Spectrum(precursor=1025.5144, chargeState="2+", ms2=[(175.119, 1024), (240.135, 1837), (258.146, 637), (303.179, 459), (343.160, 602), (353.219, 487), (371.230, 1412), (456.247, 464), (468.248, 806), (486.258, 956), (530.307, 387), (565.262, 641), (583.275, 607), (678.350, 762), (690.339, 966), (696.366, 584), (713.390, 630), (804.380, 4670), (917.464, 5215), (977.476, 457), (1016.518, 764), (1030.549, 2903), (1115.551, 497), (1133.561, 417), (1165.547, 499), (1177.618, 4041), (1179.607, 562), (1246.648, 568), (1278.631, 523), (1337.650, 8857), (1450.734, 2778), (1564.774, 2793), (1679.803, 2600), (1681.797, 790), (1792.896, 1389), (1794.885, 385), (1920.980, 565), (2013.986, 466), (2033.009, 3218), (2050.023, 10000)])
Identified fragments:
y1 175.119
y2 303.179
y4 530.307
y5 690.339
y6 804.380
y7 917.464
y8 1030.549
y9 1177.618
y10 1337.650
y11 1450.734
y12 1564.774
y13 1679.803
y14 1792.896
y15 1920.980
b2 258.146
b3 371.230
b4 486.258
b6 713.390
b9 1133.561
b10 1246.648
b2-18 240.135
b3-18 353.219
b4-18 468.248
b5-17 583.275
b9-18 1115.551
p-18(2+) 1016.518
p 2050.023
internal LDN 343.160
internal LDNL 456.247
Candidates, best first:
1) EKLDNLC[Carbamidomethyl]FIINC[Carbamidomethyl]NLQR, high
Modified residues: carbamidomethylation on C7 and carbamidomethylation on C12
Chemical formula: C87H144N26O27S2
Calculated monoisotopic mass: 2049.0136 Da
Mass error: +0.3 ppm
Matched intensity: 87%
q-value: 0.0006
Neutral mass: 2049.014 Da
Stretches of unproven order: N13-L14

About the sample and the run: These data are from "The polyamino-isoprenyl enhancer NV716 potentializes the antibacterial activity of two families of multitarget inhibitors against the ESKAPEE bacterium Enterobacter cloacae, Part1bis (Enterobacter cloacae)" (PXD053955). Sample organism: Enterobacter cloacae. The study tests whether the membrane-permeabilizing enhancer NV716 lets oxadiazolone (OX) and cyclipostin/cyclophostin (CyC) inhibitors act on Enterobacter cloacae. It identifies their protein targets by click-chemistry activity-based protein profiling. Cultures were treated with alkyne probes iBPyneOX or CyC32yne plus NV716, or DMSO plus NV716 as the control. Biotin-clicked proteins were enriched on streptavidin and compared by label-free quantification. Experimental condition: strain: ATCC 23355; material: cell lysate; extract: streptavidin enrichment of click-labelled proteins. The protein sample was treated with trypsin for digestion. What were the spectra measured on? Q Exactive Plus. Processing: isotope clusters collapsed and converted to charge 1; other peaks left as measured.